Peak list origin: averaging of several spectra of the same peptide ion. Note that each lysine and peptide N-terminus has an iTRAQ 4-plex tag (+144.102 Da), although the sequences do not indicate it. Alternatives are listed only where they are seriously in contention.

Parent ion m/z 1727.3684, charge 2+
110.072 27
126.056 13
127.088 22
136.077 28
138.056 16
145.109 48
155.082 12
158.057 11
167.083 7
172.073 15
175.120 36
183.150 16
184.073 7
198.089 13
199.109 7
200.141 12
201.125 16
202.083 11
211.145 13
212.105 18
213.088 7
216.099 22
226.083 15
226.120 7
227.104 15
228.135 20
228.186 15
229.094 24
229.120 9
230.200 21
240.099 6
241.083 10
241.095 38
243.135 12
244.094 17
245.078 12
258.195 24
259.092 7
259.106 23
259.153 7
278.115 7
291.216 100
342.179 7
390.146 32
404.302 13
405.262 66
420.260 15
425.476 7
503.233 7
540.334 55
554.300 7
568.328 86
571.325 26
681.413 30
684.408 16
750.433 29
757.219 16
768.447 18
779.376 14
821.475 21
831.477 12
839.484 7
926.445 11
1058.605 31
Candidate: IFYISAVNNEGESNQDIELDNIFLGPIER - 90%
Modified residues: only the fixed ones; Chemical formula: C151[13C]3H237N38[15N]O51; Calculated monoisotopic mass: 3452.7222 Da; Matched intensity: 43%; Cleavages seen: 11 of 28; Residues whose order the peaks leave open: V7-D20, N21-I22, G25-E28
Fragment ions:
110.072 27 ?
126.056 13 ?
127.088 22 ?
136.077 28 immonium Y
138.056 16 ?
145.109 48 intact tag
155.082 12 ?
158.057 11 ?
167.083 7 ?
172.073 15 ?
175.120 36 y1
183.150 16 ?
184.073 7 ?
198.089 13 ?
199.109 7 ?
200.141 12 ?
201.125 16 ?
202.083 11 ?
211.145 13 ?
212.105 18 ?
213.088 7 ?
216.099 22 ?
226.083 15 ?
226.120 7 ?
227.104 15 ?
228.135 20 ?
228.186 15 ?
229.094 24 ?
229.120 9 ?
230.200 21 a1
240.099 6 ?
241.083 10 ?
241.095 38 ?
243.135 12 ?
244.094 17 ?
245.078 12 ?
258.195 24 b1
259.092 7 ?
259.106 23 ?
259.153 7 ?
278.115 7 ?
291.216 100 ?
342.179 7 ?
390.146 32 ?
404.302 13 ?
405.262 66 b2
420.260 15 ?
425.476 7 ?
503.233 7 ?
540.334 55 a3
554.300 7 y5-NH3
568.328 86 b3
571.325 26 y5
681.413 30 b4
684.408 16 y6
750.433 29 b5-H2O
757.219 16 ?
768.447 18 b5
779.376 14 ?
821.475 21 b6-H2O
831.477 12 y7
839.484 7 b6
926.445 11 ?
1058.605 31 y9

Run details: The sample material stems from Plasmodium falciparum. The peptide ions were fragmented by HCD.